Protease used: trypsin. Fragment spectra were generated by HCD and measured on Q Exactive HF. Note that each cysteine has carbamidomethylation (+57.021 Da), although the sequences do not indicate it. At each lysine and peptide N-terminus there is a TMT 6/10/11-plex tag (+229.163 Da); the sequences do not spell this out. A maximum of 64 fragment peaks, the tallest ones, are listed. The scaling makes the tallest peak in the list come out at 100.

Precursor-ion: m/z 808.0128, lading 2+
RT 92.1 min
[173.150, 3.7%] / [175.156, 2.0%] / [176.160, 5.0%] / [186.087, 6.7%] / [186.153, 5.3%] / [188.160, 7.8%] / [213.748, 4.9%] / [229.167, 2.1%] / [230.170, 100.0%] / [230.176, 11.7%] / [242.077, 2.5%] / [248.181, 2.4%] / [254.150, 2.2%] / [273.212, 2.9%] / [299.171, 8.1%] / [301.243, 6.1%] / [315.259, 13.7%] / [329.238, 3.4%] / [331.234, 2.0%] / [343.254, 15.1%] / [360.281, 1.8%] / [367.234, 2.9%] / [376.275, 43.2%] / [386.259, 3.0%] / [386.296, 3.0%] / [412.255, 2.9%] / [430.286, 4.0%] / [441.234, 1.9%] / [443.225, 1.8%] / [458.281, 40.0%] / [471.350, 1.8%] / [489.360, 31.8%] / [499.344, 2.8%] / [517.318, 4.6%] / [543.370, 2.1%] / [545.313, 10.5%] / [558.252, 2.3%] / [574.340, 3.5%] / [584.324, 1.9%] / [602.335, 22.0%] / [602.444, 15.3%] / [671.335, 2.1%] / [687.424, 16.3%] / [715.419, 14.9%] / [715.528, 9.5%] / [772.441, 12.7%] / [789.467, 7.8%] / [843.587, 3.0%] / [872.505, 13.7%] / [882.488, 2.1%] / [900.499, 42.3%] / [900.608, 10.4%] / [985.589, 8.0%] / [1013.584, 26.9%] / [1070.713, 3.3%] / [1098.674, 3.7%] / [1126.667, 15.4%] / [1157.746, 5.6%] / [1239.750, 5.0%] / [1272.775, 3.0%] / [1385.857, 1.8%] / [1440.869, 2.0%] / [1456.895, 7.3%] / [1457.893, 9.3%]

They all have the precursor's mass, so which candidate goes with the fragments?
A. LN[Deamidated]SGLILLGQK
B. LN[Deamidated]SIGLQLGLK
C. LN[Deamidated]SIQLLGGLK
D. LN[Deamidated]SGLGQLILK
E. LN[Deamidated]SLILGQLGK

D, which is LN[Deamidated]SGLGQLILK. Matched b and y ions stand at 11 for A, 12 for B, 10 for C, 19 for D and 8 for E.

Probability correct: 99%
Peaks accounted for: 186.09: int GQ, 230.17: cleaved tag, 299.17: int LGQ, 315.26: a1, 343.25: b1, 376.28: y1, 412.26: int LGQL, 430.29: a2, 458.28: b2, 471.35: y2-H2O, 489.36: y2, 517.32: a3, 545.31: b3, 574.34: a4, 584.32: b4-H2O, 602.34: b4, 602.44: y3, 687.42: a5, 715.42: b5, 715.53: y4, 772.44: b6, 843.59: y5, 872.51: a7, 882.49: b7-H2O, 900.50: b7, 900.61: y6, 985.59: a8, 1013.58: b8, 1070.71: y8, 1098.67: a9, 1126.67: b9, 1157.75: y9, 1239.75: b10, 1272.78: y10